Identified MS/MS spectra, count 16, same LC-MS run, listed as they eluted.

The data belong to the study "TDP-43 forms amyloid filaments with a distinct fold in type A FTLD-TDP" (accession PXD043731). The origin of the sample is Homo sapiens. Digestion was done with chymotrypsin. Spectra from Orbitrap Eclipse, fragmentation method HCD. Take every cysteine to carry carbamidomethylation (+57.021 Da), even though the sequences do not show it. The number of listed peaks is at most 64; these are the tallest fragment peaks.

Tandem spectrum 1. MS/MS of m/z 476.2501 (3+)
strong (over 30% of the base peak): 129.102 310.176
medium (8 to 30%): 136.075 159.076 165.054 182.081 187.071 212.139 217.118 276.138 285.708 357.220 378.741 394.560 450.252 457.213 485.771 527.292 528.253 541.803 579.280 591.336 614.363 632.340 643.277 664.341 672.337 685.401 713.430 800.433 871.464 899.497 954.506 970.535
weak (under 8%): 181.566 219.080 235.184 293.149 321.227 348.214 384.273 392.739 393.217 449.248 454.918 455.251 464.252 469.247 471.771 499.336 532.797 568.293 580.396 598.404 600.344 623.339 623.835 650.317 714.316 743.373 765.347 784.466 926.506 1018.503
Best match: VKRLTDADAM[+15.9949]KY (confidence 99%)
Modified residues: oxidation on M10; Molecular formula: C61H103N17O20S; Precursor error: -0.1 ppm; Matched intensity: 47%
Assignments: 136.075 is immonium Y | 182.081 is y1 | 293.149 is y2-NH3 | 310.176 is y2 | 348.214 is b6-H2O++ | 357.220 is b6++ | 384.273 is b3 | 392.739 is b7++ | 393.217 is y3-CH4SO | 450.252 is b8++ | 454.918 is precursor-CH4SO+++ | 455.251 is precursor-CH4SO+++ isotope | 457.213 is y3 | 464.252 is y4-CH4SO | 485.771 is b9++ | 499.336 is int. KRLT | 528.253 is y4 | 579.280 is y5-CH4SO | 580.396 is b5-H2O | 598.404 is b5 | 623.339 is b11++ | 632.340 is y11-CH4SO++ | 643.277 is y5 | 650.317 is y6-CH4SO | 664.341 is y11++ | 713.430 is b6 | 714.316 is y6 | 765.347 is y7-CH4SO | 784.466 is b7 | 899.497 is b8 | 970.535 is b9

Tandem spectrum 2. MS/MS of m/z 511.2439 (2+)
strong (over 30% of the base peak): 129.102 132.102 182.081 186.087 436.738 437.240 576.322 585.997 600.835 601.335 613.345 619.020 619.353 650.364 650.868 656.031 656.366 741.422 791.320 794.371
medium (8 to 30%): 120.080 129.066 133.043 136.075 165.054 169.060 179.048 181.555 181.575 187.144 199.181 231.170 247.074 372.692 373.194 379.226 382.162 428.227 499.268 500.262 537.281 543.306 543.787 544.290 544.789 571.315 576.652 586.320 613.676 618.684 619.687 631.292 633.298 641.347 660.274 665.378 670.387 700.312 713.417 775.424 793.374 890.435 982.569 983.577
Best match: MDGKQACVL (confidence 90%)
Modified residues: only the fixed ones; Molecular formula: C41H72N12O14S2; Precursor error: +0.0 ppm; Matched intensity: 11%
Assignments: 132.102 is y1 | 133.043 is immonium C(cam) | 231.170 is y2 | 247.074 is b2 | 631.292 is b6 | 775.424 is y7 | 791.320 is b7 | 890.435 is y8

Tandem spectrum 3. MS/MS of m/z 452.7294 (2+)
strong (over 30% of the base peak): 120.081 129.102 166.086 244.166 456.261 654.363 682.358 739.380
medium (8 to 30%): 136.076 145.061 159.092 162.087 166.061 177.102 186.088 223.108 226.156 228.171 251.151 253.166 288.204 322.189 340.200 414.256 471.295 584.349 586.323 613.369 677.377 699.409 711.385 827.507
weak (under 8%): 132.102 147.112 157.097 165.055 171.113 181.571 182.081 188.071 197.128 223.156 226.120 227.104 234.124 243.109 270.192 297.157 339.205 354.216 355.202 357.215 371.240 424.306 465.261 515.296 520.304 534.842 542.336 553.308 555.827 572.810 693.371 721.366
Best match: LREGPEGF (confidence 99%)
Modified residues: none; Molecular formula: C40H61N11O13; Precursor error: -0.9 ppm; Matched intensity: 38%
Assignments: 120.081 is immonium F | 166.086 is y1 | 223.108 is y2 | 253.166 is b2-NH3 | 270.192 is b2 | 371.240 is a3 | 456.261 is b4 | 553.308 is b5 | 654.363 is a6 | 682.358 is b6 | 711.385 is a7 | 721.366 is b7-H2O | 739.380 is b7

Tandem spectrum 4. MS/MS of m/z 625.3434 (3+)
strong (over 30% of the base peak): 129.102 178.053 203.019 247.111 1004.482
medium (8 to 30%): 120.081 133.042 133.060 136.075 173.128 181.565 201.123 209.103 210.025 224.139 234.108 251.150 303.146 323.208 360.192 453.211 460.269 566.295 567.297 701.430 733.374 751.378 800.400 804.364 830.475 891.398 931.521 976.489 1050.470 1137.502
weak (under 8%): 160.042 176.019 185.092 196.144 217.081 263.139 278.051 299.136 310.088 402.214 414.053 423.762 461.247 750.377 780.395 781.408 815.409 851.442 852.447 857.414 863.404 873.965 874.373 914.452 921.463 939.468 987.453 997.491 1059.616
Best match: KAQLENMKTESQRVVL (confidence 90%)
Modified residues: none; Molecular formula: C79H140N24O26S; Precursor error: -0.4 ppm; Matched intensity: 7%
Assignments: 701.430 is y6 | 815.409 is b7 | 830.475 is y7 | 931.521 is y8 | 1059.616 is y9

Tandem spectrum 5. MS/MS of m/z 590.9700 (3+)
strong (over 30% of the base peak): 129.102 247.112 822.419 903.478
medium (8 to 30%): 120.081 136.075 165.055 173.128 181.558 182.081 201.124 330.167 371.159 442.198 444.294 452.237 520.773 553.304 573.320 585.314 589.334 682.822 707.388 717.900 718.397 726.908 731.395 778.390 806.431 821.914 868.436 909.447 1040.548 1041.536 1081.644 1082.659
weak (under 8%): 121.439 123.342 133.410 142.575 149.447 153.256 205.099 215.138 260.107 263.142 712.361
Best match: KSLEICHPQERNIF (confidence 90%)
Modified residues: only the fixed ones; Molecular formula: C77H123N23O23S; Precursor error: -0.1 ppm; Matched intensity: 30%
Assignments: 120.081 is immonium F | 330.167 is int. SLE | 452.237 is y7++ | 520.773 is y8++ | 731.395 is b6 | 778.390 is y12++ | 806.431 is y6 | 821.914 is y13++ | 822.419 is y13++ isotope | 868.436 is b7 | 903.478 is y7 | 1040.548 is y8

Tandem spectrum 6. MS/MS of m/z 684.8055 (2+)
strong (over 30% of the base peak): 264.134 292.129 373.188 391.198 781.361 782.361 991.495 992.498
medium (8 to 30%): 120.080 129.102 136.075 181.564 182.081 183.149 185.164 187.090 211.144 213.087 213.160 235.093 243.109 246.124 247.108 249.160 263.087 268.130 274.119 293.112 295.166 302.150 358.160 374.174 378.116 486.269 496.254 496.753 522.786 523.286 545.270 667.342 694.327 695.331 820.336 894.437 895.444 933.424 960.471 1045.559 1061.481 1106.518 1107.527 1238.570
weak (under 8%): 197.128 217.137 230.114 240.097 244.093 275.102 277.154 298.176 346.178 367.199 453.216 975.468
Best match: MMDPLSGQNRGY (confidence 99%)
Modified residues: none; Molecular formula: C56H89N17O19S2; Precursor error: +0.2 ppm; Matched intensity: 22%
Assignments: 136.075 is immonium Y | 182.081 is y1 | 235.093 is a2 | 263.087 is b2 | 378.116 is b3 | 496.254 is y9++ | 694.327 is y6 | 781.361 is y7 | 782.361 is y7 isotope | 894.437 is y8 | 991.495 is y9 | 1106.518 is y10

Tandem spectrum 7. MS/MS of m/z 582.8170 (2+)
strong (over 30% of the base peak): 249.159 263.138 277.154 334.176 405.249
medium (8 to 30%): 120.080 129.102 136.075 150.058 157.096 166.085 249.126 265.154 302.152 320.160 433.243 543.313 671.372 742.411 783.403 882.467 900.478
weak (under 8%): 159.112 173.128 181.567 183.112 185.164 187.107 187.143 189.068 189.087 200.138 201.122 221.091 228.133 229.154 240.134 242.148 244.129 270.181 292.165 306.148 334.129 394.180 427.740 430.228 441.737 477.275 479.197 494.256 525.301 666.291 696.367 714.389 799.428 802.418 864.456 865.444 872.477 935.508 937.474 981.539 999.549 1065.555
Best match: VSDKLQAGTVF (confidence 99%)
Modified residues: none; Molecular formula: C52H85N13O17; Precursor error: +0.7 ppm; Matched intensity: 23%
Assignments: 120.080 is immonium F | 159.112 is a2 | 166.085 is y1 | 187.107 is b2 | 265.154 is y2 | 430.228 is b4 | 441.737 is b9-H2O++ | 494.256 is y5 | 525.301 is b5-H2O | 543.313 is b5 | 671.372 is b6 | 742.411 is b7 | 799.428 is b8 | 872.477 is a9 | 882.467 is b9-H2O | 900.478 is b9 | 981.539 is b10-H2O | 999.549 is b10 | 1065.555 is y10

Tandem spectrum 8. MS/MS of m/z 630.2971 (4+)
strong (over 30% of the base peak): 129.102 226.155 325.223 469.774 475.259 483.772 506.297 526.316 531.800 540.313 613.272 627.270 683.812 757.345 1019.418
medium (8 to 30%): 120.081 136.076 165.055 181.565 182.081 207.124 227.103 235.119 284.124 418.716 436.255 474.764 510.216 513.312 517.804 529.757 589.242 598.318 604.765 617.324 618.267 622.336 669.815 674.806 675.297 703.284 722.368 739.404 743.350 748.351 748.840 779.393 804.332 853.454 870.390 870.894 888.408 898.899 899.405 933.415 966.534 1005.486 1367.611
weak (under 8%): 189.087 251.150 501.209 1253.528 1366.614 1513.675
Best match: MDRGEGGTTNPHIFPEGSEPKVY (confidence 99%)
Modified residues: none; Molecular formula: C109H164N30O37S; Precursor error: -0.1 ppm; Matched intensity: 61%
Assignments: 120.081 is immonium F | 136.076 is immonium Y | 182.081 is y1 | 207.124 is int. PH-CO | 226.155 is int. PK | 227.103 is int. PE | 235.119 is int. PH | 251.150 is int. HI | 284.124 is int. PEG | 325.223 is int. PKV | 501.209 is b10-H2O++ | 506.297 is y4 | 510.216 is b10++ | 529.757 is y20++++ | 589.242 is b5 | 617.324 is y5-H2O | 618.267 is b12-H2O++ | 627.270 is b12++ | 674.806 is b13-H2O++ | 675.297 is b13-NH3++ | 683.812 is b13++ | 703.284 is b7 | 722.368 is y6 | 748.351 is b14-H2O++ | 748.840 is b14-NH3++ | 757.345 is b14++ | 779.393 is y7 | 804.332 is b8 | 870.390 is b16++ | 870.894 is b16++ isotope | 898.899 is b17++ | 899.405 is b17++ isotope | 933.415 is b18-H2O++ | 1005.486 is y9 | 1019.418 is b10 | 1253.528 is b12 | 1366.614 is b13 | 1367.611 is b13 isotope | 1513.675 is b14

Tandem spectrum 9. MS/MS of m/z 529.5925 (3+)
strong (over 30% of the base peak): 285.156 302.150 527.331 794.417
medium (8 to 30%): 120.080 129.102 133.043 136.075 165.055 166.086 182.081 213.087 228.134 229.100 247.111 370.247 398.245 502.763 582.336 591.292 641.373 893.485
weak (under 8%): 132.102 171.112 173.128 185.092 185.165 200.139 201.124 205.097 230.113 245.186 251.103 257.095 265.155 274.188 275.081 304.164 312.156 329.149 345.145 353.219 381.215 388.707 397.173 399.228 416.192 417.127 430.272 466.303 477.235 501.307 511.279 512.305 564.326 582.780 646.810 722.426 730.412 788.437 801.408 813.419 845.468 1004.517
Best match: KDRFQLTDCQIY (confidence 90%)
Modified residues: only the fixed ones; Molecular formula: C69H107N19O22S; Precursor error: -0.1 ppm; Matched intensity: 14%
Assignments: 120.080 is immonium F | 133.043 is immonium C(cam) | 136.075 is immonium Y | 182.081 is y1 | 502.763 is b8++ | 582.780 is b9++ | 646.810 is b10++ | 788.437 is b6 | 1004.517 is b8

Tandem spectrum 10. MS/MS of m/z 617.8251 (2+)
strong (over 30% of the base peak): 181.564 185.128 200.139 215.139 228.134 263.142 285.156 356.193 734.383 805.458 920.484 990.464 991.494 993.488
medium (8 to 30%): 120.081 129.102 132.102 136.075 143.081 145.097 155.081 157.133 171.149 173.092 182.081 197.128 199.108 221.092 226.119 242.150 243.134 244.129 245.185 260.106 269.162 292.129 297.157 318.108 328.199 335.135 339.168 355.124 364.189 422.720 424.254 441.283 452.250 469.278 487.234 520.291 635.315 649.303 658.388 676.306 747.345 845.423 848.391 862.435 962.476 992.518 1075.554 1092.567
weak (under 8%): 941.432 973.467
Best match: AATADFREQIL (confidence 99%)
Modified residues: none; Molecular formula: C54H87N15O18; Precursor error: +0.2 ppm; Matched intensity: 19%
Assignments: 120.081 is immonium F | 132.102 is y1 | 143.081 is b2 | 226.119 is b3-H2O | 244.129 is b3 | 245.185 is y2 | 297.157 is b4-H2O | 658.388 is y5 | 805.458 is y6 | 920.484 is y7 | 990.464 is b9 | 1092.567 is y9

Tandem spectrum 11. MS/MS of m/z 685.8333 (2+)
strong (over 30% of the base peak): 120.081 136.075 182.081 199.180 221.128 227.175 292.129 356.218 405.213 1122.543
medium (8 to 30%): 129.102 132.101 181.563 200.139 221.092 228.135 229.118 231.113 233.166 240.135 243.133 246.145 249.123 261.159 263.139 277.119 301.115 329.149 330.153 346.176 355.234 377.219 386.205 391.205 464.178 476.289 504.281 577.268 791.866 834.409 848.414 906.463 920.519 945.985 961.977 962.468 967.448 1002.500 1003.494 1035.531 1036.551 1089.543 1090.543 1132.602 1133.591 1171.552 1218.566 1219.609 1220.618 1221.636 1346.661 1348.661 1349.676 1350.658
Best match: TFSEENVIREF (confidence 90%)
Modified residues: none; Molecular formula: C61H91N15O21; Precursor error: +0.5 ppm; Matched intensity: 16%
Assignments: 120.081 is immonium F | 221.128 is a2 | 231.113 is b2-H2O | 249.123 is b2 | 277.119 is y2-H2O | 906.463 is y7 | 1035.531 is y8 | 1122.543 is y9

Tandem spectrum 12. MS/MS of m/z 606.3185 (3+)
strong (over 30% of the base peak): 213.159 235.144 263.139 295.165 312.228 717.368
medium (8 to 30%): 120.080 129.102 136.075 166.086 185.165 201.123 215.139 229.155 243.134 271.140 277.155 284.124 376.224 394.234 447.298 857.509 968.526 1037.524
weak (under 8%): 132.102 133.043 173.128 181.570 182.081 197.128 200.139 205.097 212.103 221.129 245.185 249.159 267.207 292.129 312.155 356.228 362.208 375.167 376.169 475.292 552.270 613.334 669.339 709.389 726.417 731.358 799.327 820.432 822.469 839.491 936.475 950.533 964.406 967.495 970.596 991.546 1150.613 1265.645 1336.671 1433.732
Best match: VGNLPADITEDEFKRL (confidence 99%)
Modified residues: none; Molecular formula: C80H129N21O27; Precursor error: -1.7 ppm; Matched intensity: 17%
Assignments: 120.080 is immonium F | 129.102 is a2 | 132.102 is y1 | 200.139 is y3-NH3++ | 271.140 is b3 | 717.368 is y12++ | 936.475 is y7 | 1037.524 is y8 | 1150.613 is y9 | 1265.645 is y10 | 1336.671 is y11 | 1433.732 is y12

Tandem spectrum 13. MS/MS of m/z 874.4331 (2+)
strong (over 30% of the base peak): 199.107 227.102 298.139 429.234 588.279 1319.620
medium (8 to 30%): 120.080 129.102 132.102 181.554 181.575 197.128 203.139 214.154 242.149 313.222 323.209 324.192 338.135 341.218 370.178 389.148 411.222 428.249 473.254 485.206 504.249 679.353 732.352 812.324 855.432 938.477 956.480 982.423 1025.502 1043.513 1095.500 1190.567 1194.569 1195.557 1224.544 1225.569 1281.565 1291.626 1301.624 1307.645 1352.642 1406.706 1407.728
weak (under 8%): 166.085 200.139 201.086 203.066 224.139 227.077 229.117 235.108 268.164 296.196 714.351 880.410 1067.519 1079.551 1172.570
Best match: AKICDPGLTSFEPEAL (confidence 99%)
Modified residues: only the fixed ones; Molecular formula: C77H122N18O26S; Precursor error: +1.0 ppm; Matched intensity: 46%
Assignments: 120.080 is immonium F | 132.102 is y1 | 200.139 is b2 | 203.139 is y2 | 268.164 is int. PGL | 296.196 is b3-NH3 | 298.139 is int. PEA | 313.222 is b3 | 389.148 is int. ICD | 411.222 is y4-H2O | 429.234 is y4 | 473.254 is b4 | 588.279 is b5 | 855.432 is b8 | 938.477 is b9-H2O | 956.480 is b9 | 1025.502 is b10-H2O | 1043.513 is b10 | 1172.570 is b11-H2O | 1190.567 is b11 | 1291.626 is a12 | 1301.624 is b12-H2O | 1319.620 is b12

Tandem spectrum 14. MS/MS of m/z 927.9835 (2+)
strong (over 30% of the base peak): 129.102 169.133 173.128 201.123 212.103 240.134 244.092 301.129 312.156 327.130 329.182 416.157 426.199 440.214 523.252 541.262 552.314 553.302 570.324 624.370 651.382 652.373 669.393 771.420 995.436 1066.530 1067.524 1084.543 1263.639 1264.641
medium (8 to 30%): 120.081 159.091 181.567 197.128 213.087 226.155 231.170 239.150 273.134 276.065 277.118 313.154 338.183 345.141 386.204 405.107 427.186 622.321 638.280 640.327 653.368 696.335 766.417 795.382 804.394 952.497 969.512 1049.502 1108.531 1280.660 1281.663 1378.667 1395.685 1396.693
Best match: QKEALVNWDPVDQTVL (confidence 99%)
Modified residues: none; Molecular formula: C83H131N21O27; Precursor error: +0.1 ppm; Matched intensity: 72%
Assignments: 159.091 is immonium W | 169.133 is int. PV-CO | 173.128 is int. TV-CO | 197.128 is int. PV | 201.123 is int. TV | 213.087 is int. DP | 231.170 is y2 | 239.150 is b2-H2O | 240.134 is b2-NH3 | 244.092 is int. DQ | 273.134 is int. NW-CO | 301.129 is int. NW | 312.156 is int. DPV | 327.130 is int. DQT-H2O | 329.182 is int. KEA | 345.141 is int. DQT | 386.204 is b3 | 416.157 is int. NWD | 440.214 is b4-NH3 | 541.262 is int. PVDQT | 552.314 is b5-H2O | 553.302 is b5-NH3 | 570.324 is b5 | 640.327 is int. PVDQTV | 651.382 is b6-H2O | 652.373 is b6-NH3 | 669.393 is b6 | 766.417 is b7-NH3 | 771.420 is y7 | 804.394 is b14-NH3++ | 952.497 is b8-NH3 | 969.512 is b8 | 1066.530 is b9-H2O | 1067.524 is b9-NH3 | 1084.543 is b9 | 1263.639 is b11-NH3 | 1264.641 is b11-NH3 isotope | 1280.660 is b11 | 1281.663 is b11 isotope | 1378.667 is b12-NH3 | 1395.685 is b12 | 1396.693 is b12 isotope

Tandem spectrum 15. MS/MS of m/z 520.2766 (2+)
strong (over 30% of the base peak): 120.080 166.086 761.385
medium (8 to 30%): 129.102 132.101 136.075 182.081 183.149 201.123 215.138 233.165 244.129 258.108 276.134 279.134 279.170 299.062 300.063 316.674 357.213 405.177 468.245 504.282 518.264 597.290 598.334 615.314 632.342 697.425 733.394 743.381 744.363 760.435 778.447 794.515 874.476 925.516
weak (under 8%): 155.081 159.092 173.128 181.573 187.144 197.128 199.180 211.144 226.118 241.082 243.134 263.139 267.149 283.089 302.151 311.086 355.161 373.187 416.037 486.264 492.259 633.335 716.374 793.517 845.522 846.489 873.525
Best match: KDIFQEIF (confidence 99%)
Modified residues: none; Molecular formula: C50H74N10O14; Precursor error: +0.0 ppm; Matched intensity: 55%
Assignments: 120.080 is immonium F | 166.086 is y1 | 215.138 is int. EI-CO | 226.118 is b2-H2O | 243.134 is int. EI | 244.129 is b2 | 258.108 is int. QE | 276.134 is int. FQ | 279.170 is y2 | 316.674 is b5++ | 357.213 is b3 | 405.177 is int. FQE | 504.282 is b4 | 518.264 is y4-H2O | 615.314 is b5-NH3 | 632.342 is b5 | 733.394 is a6 | 744.363 is b6-NH3 | 761.385 is b6 | 874.476 is b7

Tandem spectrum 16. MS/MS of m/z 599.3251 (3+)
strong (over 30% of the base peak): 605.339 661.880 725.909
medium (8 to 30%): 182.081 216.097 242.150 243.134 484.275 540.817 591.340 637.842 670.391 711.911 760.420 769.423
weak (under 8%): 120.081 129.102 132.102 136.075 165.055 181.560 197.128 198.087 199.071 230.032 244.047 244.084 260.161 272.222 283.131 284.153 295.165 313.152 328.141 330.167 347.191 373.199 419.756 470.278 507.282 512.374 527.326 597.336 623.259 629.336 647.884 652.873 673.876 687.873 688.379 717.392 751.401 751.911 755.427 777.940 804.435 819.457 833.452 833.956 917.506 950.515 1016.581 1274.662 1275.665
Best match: KSKIMSELVSNGVQIY (confidence 90%)
Modified residues: none; Molecular formula: C79H134N20O25S; Precursor error: -0.8 ppm; Matched intensity: 9%
Assignments: 136.075 is immonium Y | 182.081 is y1 | 295.165 is y2 | 629.336 is b12-NH3++ | 637.842 is b12++ | 751.401 is b14++ | 804.435 is b7 | 917.506 is b8 | 1016.581 is b9 | 1274.662 is b12 | 1275.665 is b12 isotope